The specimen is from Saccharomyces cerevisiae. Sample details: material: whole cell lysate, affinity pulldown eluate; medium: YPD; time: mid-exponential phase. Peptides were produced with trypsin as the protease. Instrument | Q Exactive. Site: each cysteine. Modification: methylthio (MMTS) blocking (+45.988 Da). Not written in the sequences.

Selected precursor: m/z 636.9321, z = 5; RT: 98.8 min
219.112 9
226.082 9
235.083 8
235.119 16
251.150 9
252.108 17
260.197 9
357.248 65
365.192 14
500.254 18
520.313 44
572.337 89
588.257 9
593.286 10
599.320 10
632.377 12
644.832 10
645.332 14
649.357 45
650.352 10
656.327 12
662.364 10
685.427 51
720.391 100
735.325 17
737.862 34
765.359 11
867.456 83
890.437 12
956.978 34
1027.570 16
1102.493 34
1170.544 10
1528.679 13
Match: VPVGM(ox)VYQLHKPLDLGEDGEVRDDINKK [0.60]
Precursor neutral mass: 3179.624 Da
Fragment assignments:
- 644.832: y11++
- 737.862: y13++
- 956.978: y17++
- 500.254: b5
- 599.320: b6
- 890.437: b8
- 645.332: y11++ iso1
Probable second peptide in the scan: NHLHMSSHQLKNEESGEEDIFAEYPIK (5+, m/z 637.30): b2 252.108, y2 260.197, y3 357.248, b3 365.192, y4 520.313, y5 649.357, y6 720.391, y7 867.456